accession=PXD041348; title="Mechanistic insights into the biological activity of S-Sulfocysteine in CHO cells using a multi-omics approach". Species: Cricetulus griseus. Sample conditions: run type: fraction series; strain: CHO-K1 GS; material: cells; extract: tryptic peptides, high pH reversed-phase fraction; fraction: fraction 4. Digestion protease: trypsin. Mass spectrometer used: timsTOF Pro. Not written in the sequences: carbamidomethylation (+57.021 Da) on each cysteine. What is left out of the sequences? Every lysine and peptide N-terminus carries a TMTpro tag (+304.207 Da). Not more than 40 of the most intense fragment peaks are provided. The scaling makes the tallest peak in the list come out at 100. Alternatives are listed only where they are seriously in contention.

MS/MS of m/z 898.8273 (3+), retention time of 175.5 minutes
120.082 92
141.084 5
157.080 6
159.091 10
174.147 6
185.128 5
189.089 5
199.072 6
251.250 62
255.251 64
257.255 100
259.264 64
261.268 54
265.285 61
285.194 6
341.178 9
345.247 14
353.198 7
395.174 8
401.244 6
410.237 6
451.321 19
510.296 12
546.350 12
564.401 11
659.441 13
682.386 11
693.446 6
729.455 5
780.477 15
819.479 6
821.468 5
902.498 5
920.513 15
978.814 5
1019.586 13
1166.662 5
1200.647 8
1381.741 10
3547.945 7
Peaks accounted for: 120.082 -> Imm-F; 451.321 -> y1; 546.350 -> b2; 564.401 -> y2; 659.441 -> b3; 693.446 -> y3; 780.477 -> y4; 819.479 -> b4; 902.498 -> b5-H2O; 920.513 -> b5; 1019.586 -> b6; 1166.662 -> b7; 1200.647 -> y8; 1381.741 -> b9
Peptide candidates:
- QLLCTVFQSLSGFESELK - 99%
Modifications: only the fixed ones; Molecular formula: C109[13C]14H198N24[15N]4O36S; Monoisotopic mass: 2693.4595 Da; Mass error: +0.2 ppm; Cleavages seen: 12 of 17; Observed mass: 2693.460 Da; Order taken from the database: Q1-L2, Q8-S9, S11-E14